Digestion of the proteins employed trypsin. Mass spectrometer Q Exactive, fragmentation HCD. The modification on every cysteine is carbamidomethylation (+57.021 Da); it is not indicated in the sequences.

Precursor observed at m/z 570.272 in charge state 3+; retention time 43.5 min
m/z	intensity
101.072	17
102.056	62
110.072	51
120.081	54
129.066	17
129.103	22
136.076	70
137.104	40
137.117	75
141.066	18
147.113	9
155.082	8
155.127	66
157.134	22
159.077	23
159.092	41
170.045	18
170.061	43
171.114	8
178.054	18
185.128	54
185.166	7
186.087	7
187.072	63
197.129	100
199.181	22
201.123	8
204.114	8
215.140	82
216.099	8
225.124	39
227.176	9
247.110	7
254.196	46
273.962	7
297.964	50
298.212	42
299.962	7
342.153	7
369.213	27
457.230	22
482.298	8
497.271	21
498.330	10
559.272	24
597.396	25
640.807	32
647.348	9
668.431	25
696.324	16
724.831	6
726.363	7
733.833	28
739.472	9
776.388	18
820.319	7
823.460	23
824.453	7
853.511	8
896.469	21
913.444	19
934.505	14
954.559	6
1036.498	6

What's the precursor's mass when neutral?
Take the m/z, subtract 1.00728, multiply what remains by 3, and you get 1707.794 Da.

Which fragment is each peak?
155.13 [y(1)]; 254.20 [y(2)]; 647.35 [y(5)]; 776.39 [y(6)]; 913.44 [y(7)]; 457.23 [y(7)^2+]; 559.27 [y(9)^2+]; 640.81 [y(10)^2+]; 733.83 [y(12)^2+]; 137.12 [y(1)-H2O]; 696.32 [y(11)-H2O^2+]; 724.83 [y(12)-H2O^2+]; 225.12 [b(2)-H2O]; 102.06 [a(1)]; 215.14 [a(2)]; 342.15 [internal GFH]; 110.07 [imm. H]; 120.08 [imm. F]; 136.08 [imm. Y]

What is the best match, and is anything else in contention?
{"ELGEYGFHEYTEVK[Label:13C(6)15N(2)]": "high"}

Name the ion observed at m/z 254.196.
At m/z 254.196 the ion is y(2), which denotes the last 2 residues (VK), charge 1+.

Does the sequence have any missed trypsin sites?
Missed cleavages: none.

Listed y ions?
y1, y2, y5, y6, y7, y9, y10 and y12.